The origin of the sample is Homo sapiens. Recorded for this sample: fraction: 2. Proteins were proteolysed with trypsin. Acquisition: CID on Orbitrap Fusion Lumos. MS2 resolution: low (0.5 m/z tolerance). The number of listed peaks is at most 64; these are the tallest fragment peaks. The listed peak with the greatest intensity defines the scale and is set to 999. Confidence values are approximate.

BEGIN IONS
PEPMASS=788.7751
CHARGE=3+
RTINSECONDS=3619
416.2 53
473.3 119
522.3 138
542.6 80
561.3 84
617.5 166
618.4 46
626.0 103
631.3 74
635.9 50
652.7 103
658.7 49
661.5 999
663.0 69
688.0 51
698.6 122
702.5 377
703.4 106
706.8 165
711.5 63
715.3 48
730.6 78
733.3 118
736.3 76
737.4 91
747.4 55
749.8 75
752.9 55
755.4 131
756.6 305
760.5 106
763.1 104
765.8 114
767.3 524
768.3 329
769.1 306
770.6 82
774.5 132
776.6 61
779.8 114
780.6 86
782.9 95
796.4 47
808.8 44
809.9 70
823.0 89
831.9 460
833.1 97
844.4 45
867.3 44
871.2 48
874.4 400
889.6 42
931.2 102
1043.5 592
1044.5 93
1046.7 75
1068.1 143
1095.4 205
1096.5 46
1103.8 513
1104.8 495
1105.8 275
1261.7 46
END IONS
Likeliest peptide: [TMT6plex]-K[TMT6plex]DEPDAFK[TMT6plex]ELGTGNR
Posterior probability: 0.99
Formula: C95[13C]12H173N24[15N]3O32 | Error: -0.8 ppm | Share of listed intensity explained: 49% | Bonds covered: 8 of 14 | Protein match: Prolyl 4-hydroxylase subunit alpha-1 (P4HA1, P13674) | Location: 435-449 | Taxon: Homo sapiens | Measured neutral mass: 2363.303 Da
Explained peaks: 522.3 b5(2+), 617.5 y6, 618.4 y6 13C, 626.0 y9(2+), 661.5 y10(2+), 702.5 b2, 703.4 b2 13C, 767.3 y12(2+), 782.9 p-H2O(3+), 823.0 y13-H2O(2+), 831.9 y13(2+), 874.4 b9(2+), 889.6 y14(2+), 931.2 b10(2+), 1043.5 b5, 1044.5 b5 13C, 1103.8 y8, 1261.7 b7